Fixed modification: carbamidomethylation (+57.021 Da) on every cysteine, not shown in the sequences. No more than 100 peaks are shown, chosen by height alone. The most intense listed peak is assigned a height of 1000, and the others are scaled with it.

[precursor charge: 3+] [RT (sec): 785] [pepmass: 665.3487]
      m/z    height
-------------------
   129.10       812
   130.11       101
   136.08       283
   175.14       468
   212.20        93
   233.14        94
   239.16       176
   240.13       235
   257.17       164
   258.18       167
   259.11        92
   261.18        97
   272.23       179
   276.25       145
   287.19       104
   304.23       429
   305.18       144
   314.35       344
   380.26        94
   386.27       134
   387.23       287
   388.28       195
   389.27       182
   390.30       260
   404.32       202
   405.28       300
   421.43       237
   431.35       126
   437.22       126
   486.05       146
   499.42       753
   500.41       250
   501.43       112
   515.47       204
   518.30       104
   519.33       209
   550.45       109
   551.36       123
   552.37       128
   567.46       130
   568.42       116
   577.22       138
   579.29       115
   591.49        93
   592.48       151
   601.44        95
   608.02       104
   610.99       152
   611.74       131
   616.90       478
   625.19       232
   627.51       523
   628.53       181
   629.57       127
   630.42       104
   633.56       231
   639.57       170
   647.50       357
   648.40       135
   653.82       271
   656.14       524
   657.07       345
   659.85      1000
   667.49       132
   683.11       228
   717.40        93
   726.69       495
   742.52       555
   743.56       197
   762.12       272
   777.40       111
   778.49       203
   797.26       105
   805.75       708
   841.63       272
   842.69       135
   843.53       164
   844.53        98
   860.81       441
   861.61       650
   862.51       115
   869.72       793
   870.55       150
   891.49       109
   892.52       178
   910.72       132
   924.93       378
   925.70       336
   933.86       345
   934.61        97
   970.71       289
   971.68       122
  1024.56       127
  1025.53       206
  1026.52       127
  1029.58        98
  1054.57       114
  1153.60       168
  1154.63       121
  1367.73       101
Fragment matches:
* 129.10 = b2++
* 136.08 = Y immonium
* 175.14 = y1
* 257.17 = b2
* 272.23 = b5++
* 314.35 = y5++
* 431.35 = b9++
* 486.05 = y8++
* 499.42 = y4
* 500.41 = y4 13C
* 567.46 = y9++
* 610.99 = y10++
* 627.51 = y5
* 628.53 = y5 13C
* 639.57 = y11++
* 683.11 = y12++
* 717.40 = b7
* 726.69 = y13++
* 742.52 = y6
* 743.56 = y6 13C
* 762.12 = y14++
* 805.75 = y15++
* 841.63 = y7
* 842.69 = y7 13C
* 861.61 = b9
* 862.51 = b9 13C
* 869.72 = y16++
* 910.72 = b17++
* 933.86 = y17++
* 970.71 = y8
* 971.68 = y8 13C
* 1024.56 = b10
* 1153.60 = b11
* 1154.63 = b11 13C
* 1367.73 = b13
First choice: KQQSASSGSYEVDKPVKR
Est. probability: 0.99
Mods: none
Formula: C84H140N26O30
Monoisotopic mass: 1993.0229 Da
Explained intensity: 46%
Backbone bonds with an ion: 15 of 17
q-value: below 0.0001
Species: Toxoplasma gondii
Observed mass: 1993.024 Da
Residues whose order the peaks leave open: P15-K17

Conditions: The sample was sourced from Toxoplasma gondii. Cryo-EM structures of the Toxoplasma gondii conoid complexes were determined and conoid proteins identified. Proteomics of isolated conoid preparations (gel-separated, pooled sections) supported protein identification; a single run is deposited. Protease used: trypsin. The peptides were measured on Orbitrap Eclipse. Low-resolution MS/MS; allow 0.5 m/z on fragment masses.